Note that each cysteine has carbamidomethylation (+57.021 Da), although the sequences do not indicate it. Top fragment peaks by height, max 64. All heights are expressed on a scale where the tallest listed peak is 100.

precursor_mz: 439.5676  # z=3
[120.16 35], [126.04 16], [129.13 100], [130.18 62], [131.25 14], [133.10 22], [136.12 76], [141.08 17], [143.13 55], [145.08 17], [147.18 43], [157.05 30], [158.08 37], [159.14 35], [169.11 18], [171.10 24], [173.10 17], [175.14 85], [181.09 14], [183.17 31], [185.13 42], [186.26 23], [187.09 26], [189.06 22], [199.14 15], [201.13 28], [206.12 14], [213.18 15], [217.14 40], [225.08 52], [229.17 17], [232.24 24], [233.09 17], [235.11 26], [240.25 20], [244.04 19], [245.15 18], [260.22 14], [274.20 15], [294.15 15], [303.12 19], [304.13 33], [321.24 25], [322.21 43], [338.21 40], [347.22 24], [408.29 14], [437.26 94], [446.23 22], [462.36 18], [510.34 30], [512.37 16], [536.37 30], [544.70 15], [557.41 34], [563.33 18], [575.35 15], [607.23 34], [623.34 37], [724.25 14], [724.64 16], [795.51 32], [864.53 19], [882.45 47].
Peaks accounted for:
y3	437.26
y1	175.14
Y immonium	136.12
y8	882.45
y2	338.21
y5	623.34
y7	795.51
a2	183.17
y4	536.37
y9^2	510.34
b6-H2O	575.35
Proposed peptide: LPSHSATSVVYR
Probability: 99%
Could also be: none close
Molecular formula: C58H93N17O18
Calculated monoisotopic mass: 1315.6884 Da
Error: -5.7 ppm
Share of listed intensity explained: 27%
Backbone bonds with an ion: 8 of 11
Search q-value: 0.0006
Protein match: HotDog ACOT-type domain-containing protein (AB1Y20_022004, A0AB34JHP6)
Position in protein: 81-92
Protein's organism: Prymnesium parvum
Residues the ladder does not order: L1-S3, A6-T7

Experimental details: The sample is from Prymnesium parvum. Experimental condition: strain: 12B1; material: lyophilized cell pellet; extract: tryptic peptides (urea/SDS lysate). Proteins were proteolysed with trypsin. Instrument and fragmentation method: Orbitrap Fusion, HCD. Fragment masses are of low resolution, good to about 0.5 m/z.